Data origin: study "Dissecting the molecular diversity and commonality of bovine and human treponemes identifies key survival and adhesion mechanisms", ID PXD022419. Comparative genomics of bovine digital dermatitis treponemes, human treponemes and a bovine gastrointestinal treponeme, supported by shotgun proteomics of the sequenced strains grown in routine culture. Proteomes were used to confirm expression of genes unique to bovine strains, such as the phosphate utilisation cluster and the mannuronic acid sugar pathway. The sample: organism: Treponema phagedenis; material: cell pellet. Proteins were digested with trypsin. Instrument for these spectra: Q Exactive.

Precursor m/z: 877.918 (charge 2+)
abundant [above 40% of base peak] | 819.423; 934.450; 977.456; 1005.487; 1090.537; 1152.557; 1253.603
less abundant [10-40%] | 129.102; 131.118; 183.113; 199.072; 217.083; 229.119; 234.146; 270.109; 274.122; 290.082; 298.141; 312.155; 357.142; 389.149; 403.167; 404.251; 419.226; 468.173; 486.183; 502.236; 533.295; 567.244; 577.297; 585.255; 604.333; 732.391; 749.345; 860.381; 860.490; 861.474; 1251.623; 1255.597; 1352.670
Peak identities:
419.226	y5
577.297	y7
749.345	y9
977.456	y11
1090.537	y12
1253.603	y13
1352.670	y14
274.122	b2
403.167	b3
502.236	b4
129.102	y1-H2O
860.381	y10-H2O
389.149	internal C[+57.0215]EV
Peptide: LC[+57.0215]EVYIVEGDSAGGSAK - 80%; or IC[+57.0215]EVYIVEGDSAGGSAK - 15%
The sequence fits with Ile and with Leu.
Neutral mass: 1753.821 Da
Probable second peptide in the scan: ESADTVFADSGAAEGISK [z=2] - b2 217.083, y2 234.146, y4 404.251, y5 533.295, y6 604.333, y8 732.391, y9 819.423, y10 934.450, y11 1005.487, y12 1152.557, y13 1251.623